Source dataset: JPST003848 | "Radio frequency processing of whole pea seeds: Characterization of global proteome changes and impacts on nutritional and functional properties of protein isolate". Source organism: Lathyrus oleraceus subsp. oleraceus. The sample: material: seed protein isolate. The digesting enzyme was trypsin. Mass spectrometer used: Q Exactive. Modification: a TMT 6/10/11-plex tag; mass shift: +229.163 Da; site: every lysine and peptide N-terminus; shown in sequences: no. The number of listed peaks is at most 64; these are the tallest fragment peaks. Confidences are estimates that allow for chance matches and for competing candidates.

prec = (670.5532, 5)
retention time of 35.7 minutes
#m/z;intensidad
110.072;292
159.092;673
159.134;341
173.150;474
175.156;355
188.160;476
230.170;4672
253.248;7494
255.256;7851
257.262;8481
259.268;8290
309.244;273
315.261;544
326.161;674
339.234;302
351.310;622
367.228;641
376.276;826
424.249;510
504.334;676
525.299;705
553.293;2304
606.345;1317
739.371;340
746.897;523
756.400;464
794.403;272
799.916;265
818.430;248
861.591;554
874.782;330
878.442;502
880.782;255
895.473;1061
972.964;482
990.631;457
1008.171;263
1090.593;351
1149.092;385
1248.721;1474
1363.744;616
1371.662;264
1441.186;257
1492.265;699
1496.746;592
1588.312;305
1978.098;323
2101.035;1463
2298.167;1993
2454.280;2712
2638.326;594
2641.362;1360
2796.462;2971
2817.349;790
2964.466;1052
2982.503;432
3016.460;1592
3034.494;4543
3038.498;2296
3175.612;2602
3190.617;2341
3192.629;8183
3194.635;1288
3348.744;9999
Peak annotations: 3348.74 is parent, 230.17 is tag ion, 2796.46 is y16, 2454.28 is y14, 553.29 is b3, 1248.72 is y6, 2101.04 is b13, 895.47 is b5, 376.28 is y1, 525.30 is a3, 504.33 is y2, 159.09 is W immonium, 367.23 is b1, 1363.74 is y7, 861.59 is y3, 746.90 is y8(2+), 424.25 is b2, 878.44 is b5-17, 990.63 is y4, 2982.50 is y18, 739.37 is b4, 1978.10 is y10, 339.23 is a1, 110.07 is H immonium, 1371.66 is b9
Candidate: HGEWRPSYEKQEDEEEKQK
Probability correct: 0.90
Calculated mass: 3347.7558 Da; Bonds covered: 13 of 18; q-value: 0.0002; Measured neutral mass: 3347.730 Da; Order not fixed by the main ion series: P6-E9, K10-Q11